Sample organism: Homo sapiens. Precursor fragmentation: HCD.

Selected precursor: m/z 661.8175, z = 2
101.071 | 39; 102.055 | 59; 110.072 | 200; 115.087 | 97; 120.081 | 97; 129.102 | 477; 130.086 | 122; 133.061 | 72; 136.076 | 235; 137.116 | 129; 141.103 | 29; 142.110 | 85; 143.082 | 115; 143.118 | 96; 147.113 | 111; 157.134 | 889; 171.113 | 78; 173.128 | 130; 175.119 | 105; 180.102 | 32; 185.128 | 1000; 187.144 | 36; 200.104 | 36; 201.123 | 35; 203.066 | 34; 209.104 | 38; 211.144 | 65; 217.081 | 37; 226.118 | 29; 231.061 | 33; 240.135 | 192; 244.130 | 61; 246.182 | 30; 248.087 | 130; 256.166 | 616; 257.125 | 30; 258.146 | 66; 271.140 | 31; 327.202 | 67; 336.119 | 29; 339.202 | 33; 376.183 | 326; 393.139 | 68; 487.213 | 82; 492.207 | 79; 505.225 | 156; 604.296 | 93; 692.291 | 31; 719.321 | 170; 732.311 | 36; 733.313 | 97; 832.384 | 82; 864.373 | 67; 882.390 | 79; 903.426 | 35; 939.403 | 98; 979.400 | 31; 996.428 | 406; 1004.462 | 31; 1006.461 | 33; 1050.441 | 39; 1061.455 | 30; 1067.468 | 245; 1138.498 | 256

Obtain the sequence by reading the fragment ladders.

With m/z 661.8175 and charge 2+, the precursor has a neutral mass of 1321.620 Da.

y series, C-terminal end first, starting from the mass of water plus a proton (19.018):
y1 133.061: +114.043 = N
y2 248.087: +115.026 = perhaps D
y3 376.183: +128.096 = K
y4 505.225: +129.042 = E
y5 604.296: +99.071 = V
y6 719.321: +115.025 = D
y7 882.390: +163.069 = Y
y8 939.403: +57.013 = G
y9 996.428: +57.025 = G
y10 1067.468: +71.040 = A
y11 1138.498: +71.030 = A
MH+ minus the last y ion: 184.13 = a gap (could be A + L/I, in either order)

Reading the b ions from the N-terminus, with a proton (1.007) as the start:
b2 185.128: +184.121 = a gap (could be A + L/I, in either order)
b3 256.166: +71.038 = A
b4 327.202: +71.036 = A

That gives <gap 184.121>AAGGYDVEK<gap 115.026>N; these steps do not settle the rest.

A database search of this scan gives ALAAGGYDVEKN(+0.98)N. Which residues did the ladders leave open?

184.121 Da is AL, whose residues add up to 184.121.
115.026 Da is N(+0.98), whose residues add up to 115.027.
Its calculated mass is 1321.615 Da, and the precursor gives 1321.620.

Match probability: 90%
Other possibilities: ALAAGGYDVEKNN(+0.98) 10%
Fragment matches, taking the likeliest candidate: 133.061 [y(1)+], 248.087 [y(2)+], 376.183 [y(3)+], 505.225 [y(4)+], 604.296 [y(5)+], 719.321 [y(6)+], 882.390 [y(7)+], 939.403 [y(8)+], 996.428 [y(9)+], 1067.468 [y(10)+], 1138.498 [y(11)+], 185.128 [b(2)+], 256.166 [b(3)+], 327.202 [b(4)+], 231.061 [y(2)-NH3+], 487.213 [y(4)-H2O+], 864.373 [y(7)-H2O+], 979.400 [y(9)-NH3+], 1050.441 [y(10)-NH3+], 157.134 [a(2)+], 115.087 [int AA-CO], 143.082 [int AA], 200.104 [int AAG], 240.135 [int EK-H2O], 244.130 [int KN(+0.98)], 257.125 [int AAGG], 258.146 [int EK], 336.119 [int GYD], 393.139 [int GGYD], 102.055 [immonium E], 136.076 [immonium Y]